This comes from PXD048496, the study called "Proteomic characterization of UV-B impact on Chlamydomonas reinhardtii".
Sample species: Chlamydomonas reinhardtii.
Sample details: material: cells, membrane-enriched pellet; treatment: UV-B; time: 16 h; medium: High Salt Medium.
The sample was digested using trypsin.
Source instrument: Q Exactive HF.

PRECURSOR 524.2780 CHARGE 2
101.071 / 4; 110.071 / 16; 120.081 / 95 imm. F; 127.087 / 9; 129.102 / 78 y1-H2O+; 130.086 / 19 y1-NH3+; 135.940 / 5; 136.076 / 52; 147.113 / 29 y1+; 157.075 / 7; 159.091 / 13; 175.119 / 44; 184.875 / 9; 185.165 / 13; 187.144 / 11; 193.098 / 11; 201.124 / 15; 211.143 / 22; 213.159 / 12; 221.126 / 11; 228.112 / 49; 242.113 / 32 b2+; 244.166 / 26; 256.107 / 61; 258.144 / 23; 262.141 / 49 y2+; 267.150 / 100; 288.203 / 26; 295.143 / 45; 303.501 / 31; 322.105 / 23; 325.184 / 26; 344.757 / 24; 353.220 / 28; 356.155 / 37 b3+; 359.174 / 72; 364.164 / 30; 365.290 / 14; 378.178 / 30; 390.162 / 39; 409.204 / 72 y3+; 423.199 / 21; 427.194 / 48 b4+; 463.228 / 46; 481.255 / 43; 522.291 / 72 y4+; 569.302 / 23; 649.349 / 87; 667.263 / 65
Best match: [Formyl]-VNNAVLFDK (90%)
Mods: formylation on the N-terminus | Chemical formula: C47H74N12O15 | Monoisotopic mass: 1046.5397 Da | Mass error: +1.7 ppm | Share of listed intensity explained: 31% | Bonds covered: 7 of 8 | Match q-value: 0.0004 | Species: Chlamydomonas reinhardtii | Measured neutral mass: 1046.541 Da | Order not shown by the fragments: V1-N2